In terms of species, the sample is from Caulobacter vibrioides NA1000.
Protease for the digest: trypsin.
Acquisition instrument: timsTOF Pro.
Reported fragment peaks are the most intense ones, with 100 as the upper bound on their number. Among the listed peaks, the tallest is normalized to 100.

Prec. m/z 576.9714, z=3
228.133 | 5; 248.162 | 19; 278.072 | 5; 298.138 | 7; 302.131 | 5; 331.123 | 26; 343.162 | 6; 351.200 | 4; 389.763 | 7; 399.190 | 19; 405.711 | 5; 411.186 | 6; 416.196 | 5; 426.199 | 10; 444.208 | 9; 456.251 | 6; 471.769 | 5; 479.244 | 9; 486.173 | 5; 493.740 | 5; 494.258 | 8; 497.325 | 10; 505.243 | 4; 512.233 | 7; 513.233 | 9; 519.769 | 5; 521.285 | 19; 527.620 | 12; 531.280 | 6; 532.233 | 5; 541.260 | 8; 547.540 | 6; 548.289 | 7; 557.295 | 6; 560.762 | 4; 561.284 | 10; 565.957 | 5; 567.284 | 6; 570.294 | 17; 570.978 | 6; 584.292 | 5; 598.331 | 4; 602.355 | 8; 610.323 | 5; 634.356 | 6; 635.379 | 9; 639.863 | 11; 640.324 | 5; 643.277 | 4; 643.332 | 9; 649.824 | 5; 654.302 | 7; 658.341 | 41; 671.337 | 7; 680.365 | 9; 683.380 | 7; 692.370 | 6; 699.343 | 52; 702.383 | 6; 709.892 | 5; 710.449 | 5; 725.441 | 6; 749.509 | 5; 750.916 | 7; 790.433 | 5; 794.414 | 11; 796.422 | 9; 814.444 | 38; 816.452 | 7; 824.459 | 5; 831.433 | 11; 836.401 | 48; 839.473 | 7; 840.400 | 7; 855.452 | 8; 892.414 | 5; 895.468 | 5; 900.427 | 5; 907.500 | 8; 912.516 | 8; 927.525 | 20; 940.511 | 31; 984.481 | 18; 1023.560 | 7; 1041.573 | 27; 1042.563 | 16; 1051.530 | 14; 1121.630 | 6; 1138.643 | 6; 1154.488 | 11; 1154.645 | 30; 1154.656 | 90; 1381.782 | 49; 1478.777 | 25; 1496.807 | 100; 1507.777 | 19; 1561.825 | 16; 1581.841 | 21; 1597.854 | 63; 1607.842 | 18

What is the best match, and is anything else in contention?
MTDNILNIRPPSETK
Conf.: 0.99
Alternative assignments: none

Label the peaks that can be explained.
1496.807 [y13], 1154.656 [y10], 1597.854 [y14], 1381.782 [y12], 658.341 [y6], 814.444 [y7], 1041.573 [y9], 331.123 [int(TDN)], 927.525 [y8], 248.162 [y2], 521.285 [y9²⁺], 561.284 [y5], 444.208 [int(TDNI)], 512.233 [int(PPSET)], 1023.560 [y9-H2O], 411.186 [int(PPSE)], 343.162 [int(DNI)], 790.433 [y14-H2O²⁺], 640.324 [y6-H2O]

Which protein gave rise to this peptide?
2-dehydro-3-deoxygluconokinase (CCNA_01563, A0A0H3C7R2), residues 1 to 15.

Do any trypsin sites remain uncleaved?
No site was missed.

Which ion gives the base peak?
The peak at m/z 1496.807 comes from y13, that is, the last 13 residues (DNILNIRPPSETK), charge 1+.